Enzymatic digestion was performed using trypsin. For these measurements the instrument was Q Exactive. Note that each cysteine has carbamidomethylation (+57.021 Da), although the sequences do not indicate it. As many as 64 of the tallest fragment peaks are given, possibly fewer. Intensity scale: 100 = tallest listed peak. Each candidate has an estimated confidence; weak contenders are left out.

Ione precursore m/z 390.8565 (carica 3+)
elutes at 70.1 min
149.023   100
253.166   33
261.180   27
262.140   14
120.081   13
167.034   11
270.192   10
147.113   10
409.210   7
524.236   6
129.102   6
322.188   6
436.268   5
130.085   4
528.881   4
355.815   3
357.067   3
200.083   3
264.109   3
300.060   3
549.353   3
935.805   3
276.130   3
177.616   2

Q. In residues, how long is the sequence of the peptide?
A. 9 residues in total.

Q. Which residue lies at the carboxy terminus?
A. It is lysine (K).

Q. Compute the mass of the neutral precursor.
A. Take the m/z, subtract 1.00728, multiply what remains by 3, and you get 1169.548 Da.

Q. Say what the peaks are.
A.
120.08: Imm-F
129.10: y1-H2O
130.09: y1-NH3
147.11: y1
253.17: b2-NH3
262.14: y2
270.19: b2
409.21: y3
436.27: b4-H3PO4
524.24: y4
549.35: b5-H3PO4

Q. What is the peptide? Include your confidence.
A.
- LRPS(ph)LDFDK	99%